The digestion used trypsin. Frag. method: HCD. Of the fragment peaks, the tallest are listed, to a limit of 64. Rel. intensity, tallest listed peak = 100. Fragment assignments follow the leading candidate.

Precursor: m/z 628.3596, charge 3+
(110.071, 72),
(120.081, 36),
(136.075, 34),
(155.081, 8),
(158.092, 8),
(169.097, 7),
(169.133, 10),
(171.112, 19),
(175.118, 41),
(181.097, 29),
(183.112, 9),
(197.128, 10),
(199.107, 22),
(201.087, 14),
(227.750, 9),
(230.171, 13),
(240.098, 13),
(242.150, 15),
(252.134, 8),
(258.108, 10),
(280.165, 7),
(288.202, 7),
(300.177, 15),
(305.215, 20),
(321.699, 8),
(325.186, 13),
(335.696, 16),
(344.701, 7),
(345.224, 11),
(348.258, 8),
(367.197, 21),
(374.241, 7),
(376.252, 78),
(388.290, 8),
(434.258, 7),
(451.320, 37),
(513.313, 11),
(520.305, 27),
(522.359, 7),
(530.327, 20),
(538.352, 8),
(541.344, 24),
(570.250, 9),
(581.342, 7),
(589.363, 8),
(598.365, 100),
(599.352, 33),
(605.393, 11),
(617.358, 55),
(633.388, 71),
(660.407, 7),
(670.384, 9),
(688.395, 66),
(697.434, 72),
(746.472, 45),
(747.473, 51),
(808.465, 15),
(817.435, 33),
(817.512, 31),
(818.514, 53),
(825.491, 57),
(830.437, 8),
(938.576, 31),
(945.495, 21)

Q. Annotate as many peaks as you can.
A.
* 175.118 = y1
* 345.224 = y3
* 541.344 = y5
* 598.365 = y6
* 697.434 = y7
* 825.491 = y8
* 938.576 = y9
* 376.252 = b1
* 530.327 = b3
* 617.358 = b4
* 688.395 = b5
* 817.435 = b6
* 945.495 = b7
* 158.092 = y1-NH3
* 581.342 = y6-NH3
* 808.465 = y8-NH3
* 670.384 = b5-H2O
* 348.258 = a1
* 589.363 = a4
* 155.081 = int. PG
* 169.133 = int. PV-CO
* 171.112 = int. VA
* 197.128 = int. PV
* 201.087 = int. AE
* 240.098 = int. EQ-H2O
* 242.150 = int. QL
* 258.108 = int. EQ
* 325.186 = int. GPVA
* 570.250 = int. PGSAEQ
* 305.215 = cleaved tag

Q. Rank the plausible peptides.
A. (+304.21)-APGSAEQLQVGPVAVR (confident)

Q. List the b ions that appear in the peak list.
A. b1, b3, b4, b5, b6 and b7.

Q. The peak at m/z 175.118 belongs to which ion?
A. mz=175.118; ion=y1; description=the last residue (R), charge 1+